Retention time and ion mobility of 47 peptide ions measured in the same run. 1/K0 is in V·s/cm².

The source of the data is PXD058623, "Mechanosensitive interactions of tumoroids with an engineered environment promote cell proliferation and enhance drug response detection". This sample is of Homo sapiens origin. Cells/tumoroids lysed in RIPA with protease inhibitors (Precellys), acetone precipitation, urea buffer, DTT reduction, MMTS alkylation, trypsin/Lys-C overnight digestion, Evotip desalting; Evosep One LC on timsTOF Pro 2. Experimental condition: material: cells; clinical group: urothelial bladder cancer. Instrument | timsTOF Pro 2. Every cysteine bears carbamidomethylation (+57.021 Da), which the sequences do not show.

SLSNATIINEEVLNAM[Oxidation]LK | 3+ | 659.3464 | 39.1 min | 0.857
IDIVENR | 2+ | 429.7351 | 14.4 min | 0.754
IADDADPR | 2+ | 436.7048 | 6.8 min | 0.755
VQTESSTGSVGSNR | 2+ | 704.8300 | 6.2 min | 0.929
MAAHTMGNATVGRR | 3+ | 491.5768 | 7.1 min | 0.762
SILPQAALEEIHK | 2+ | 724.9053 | 28.5 min | 1.010
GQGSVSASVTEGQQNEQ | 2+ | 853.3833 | 11.7 min | 0.990
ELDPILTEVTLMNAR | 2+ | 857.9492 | 41.2 min | 1.056
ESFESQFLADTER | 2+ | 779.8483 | 31.4 min | 0.987
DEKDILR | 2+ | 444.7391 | 11.3 min | 0.760
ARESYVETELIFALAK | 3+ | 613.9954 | 38.3 min | 0.867
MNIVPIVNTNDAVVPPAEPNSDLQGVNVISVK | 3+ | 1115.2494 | 39.3 min | 1.115
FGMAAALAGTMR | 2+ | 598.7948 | 31.0 min | 0.888
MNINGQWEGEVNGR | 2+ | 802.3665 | 23.2 min | 0.990
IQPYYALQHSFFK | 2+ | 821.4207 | 32.9 min | 1.072
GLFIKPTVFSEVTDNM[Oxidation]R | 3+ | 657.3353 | 33.0 min | 0.926
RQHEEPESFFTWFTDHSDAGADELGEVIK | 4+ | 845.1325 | 40.9 min | 0.894
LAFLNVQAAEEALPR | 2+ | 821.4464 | 38.3 min | 1.107
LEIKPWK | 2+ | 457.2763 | 19.7 min | 0.772
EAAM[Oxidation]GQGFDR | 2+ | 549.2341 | 8.5 min | 0.813
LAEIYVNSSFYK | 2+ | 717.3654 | 29.1 min | 0.981
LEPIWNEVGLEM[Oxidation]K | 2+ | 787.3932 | 35.1 min | 0.995
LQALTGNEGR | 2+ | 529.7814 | 11.9 min | 0.826
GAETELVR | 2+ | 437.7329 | 12.0 min | 0.762
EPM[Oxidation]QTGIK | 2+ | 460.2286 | 6.2 min | 0.762
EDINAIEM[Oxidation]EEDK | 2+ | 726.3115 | 17.2 min | 0.948
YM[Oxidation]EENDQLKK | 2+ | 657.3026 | 6.6 min | 0.904
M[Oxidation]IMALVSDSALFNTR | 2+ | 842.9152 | 37.4 min | 1.058
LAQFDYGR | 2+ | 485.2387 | 18.3 min | 0.818
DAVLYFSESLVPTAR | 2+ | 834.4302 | 39.0 min | 1.030
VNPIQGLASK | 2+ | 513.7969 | 21.2 min | 0.827
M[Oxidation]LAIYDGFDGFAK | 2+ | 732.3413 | 35.4 min | 0.945
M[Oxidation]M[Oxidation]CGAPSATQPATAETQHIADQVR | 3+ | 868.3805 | 33.8 min | 1.069
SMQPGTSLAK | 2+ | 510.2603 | 11.4 min | 0.829
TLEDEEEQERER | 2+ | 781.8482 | 8.7 min | 0.982
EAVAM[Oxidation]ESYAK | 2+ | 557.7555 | 8.9 min | 0.849
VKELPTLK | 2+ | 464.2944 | 13.8 min | 0.788
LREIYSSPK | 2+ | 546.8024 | 10.6 min | 0.872
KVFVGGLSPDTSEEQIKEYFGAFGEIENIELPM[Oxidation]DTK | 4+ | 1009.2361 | 41.8 min | 1.134
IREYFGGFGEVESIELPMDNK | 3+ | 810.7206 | 36.9 min | 0.921
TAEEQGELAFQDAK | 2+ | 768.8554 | 19.3 min | 0.973
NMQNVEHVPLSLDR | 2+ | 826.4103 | 23.3 min | 1.048
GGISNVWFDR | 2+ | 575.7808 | 30.4 min | 0.861
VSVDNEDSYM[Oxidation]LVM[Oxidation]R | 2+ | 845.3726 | 21.5 min | 1.024
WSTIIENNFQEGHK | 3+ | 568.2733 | 24.5 min | 0.781
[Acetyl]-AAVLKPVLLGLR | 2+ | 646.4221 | 41.9 min | 0.964
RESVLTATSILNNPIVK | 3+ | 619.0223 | 32.8 min | 0.923